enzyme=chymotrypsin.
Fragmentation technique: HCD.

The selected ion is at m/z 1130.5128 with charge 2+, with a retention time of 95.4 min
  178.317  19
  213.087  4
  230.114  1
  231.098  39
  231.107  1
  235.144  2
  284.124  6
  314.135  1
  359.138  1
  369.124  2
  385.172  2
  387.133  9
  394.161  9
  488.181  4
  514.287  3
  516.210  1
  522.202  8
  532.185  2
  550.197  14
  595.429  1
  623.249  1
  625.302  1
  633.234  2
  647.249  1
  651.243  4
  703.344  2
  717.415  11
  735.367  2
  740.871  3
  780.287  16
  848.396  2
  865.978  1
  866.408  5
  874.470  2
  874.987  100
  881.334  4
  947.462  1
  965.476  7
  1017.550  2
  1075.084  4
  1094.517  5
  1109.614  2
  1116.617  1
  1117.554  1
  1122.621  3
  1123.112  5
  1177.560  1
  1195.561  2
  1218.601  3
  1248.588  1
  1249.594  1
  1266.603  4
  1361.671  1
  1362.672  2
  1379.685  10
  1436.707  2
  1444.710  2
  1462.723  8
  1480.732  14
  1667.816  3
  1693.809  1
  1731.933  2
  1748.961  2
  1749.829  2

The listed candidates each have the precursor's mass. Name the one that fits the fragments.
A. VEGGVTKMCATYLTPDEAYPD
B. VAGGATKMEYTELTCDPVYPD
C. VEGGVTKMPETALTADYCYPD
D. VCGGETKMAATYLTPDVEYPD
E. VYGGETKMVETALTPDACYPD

E, that is, VYGGETKMVETALTPDACYPD. Match counts for b and y ions: 2 for A, 2 for B, 2 for C, 2 for D and 13 for E.

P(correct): 99%
Peaks accounted for: 231.098 -> y2, 394.161 -> y3, 780.287 -> y7, 881.334 -> y8, 735.367 -> b7, 866.408 -> b8, 965.476 -> b9, 1094.517 -> b10, 1195.561 -> b11, 1266.603 -> b12, 1379.685 -> b13, 1480.732 -> b14, 740.871 -> b14 2+, 213.087 -> y2-H2O, 550.197 -> y5-H2O, 848.396 -> b8-H2O, 947.462 -> b9-H2O, 1177.560 -> b11-H2O, 1248.588 -> b12-H2O, 1361.671 -> b13-H2O, 1362.672 -> b13-NH3, 1462.723 -> b14-H2O, 235.144 -> a2, 284.124 -> int(PDA), 314.135 -> int(TPD), 385.172 -> int(TPDA), 387.133 -> int(PDAC), 647.249 -> int(PDACYP), 1249.594 -> b12-H2O iso1